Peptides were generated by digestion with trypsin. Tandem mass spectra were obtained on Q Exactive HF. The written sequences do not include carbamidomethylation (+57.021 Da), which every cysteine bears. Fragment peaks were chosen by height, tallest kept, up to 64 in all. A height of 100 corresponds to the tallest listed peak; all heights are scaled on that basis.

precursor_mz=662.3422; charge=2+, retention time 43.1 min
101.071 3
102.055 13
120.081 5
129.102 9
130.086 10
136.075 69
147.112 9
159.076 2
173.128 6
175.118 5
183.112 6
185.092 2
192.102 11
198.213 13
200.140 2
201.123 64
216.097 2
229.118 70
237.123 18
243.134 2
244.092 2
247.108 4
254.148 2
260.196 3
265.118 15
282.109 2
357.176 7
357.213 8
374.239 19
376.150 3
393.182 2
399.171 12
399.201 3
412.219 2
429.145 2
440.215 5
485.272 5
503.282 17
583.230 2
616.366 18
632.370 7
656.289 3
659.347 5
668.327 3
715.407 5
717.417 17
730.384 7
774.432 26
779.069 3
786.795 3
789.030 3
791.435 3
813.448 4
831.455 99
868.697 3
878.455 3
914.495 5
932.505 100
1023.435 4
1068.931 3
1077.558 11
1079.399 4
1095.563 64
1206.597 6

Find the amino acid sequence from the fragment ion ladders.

The neutral mass calculated from the precursor m/z 662.3422 and charge 2+ is 1322.670 Da.

In the y series, reading runs from the C-terminus and begins at water plus a proton (19.018):
y1 147.112: +128.094 = K
y2 260.196: +113.084 = L/I
y3 374.239: +114.043 = N
y4 503.282: +129.043 = E
y5 616.366: +113.084 = L/I
y6 717.417: +101.051 = T
y7 774.432: +57.015 = G
y8 831.455: +57.023 = G
y9 932.505: +101.050 = T
y10 1095.563: +163.058 = Y
Last y -> MH+ (whole peptide): 228.11 = a gap that may be D + L/I, or E + V (this step gives no order)

Partial sequence: [228.11 Da]YTGGTLENLK. L = Leu or Ile.

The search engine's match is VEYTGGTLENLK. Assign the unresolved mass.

Gap 228.11 -> VE (228.111)
The peptide's calculated mass is 1322.672 Da.

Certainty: almost certain
Peak labels: 102.055 is imm(E), 129.102 is y1-H2O, 130.086 is y1-NH3, 136.075 is imm(Y), 147.112 is y1, 159.076 is internal-TG, 201.123 is a2, 216.097 is internal-TGG, 229.118 is b2, 237.123 is internal-YT-CO, 243.134 is internal-LE, 244.092 is internal-EN, 247.108 is internal-YT-H2O, 260.196 is y2, 265.118 is internal-YT, 357.176 is internal-LEN, 357.213 is y3-NH3, 374.239 is y3, 485.272 is y4-H2O, 503.282 is y4, 616.366 is y5, 717.417 is y6, 774.432 is y7, 813.448 is y8-H2O, 831.455 is y8, 914.495 is y9-H2O, 932.505 is y9, 1077.558 is y10-H2O, 1095.563 is y10, 1206.597 is y11-H2O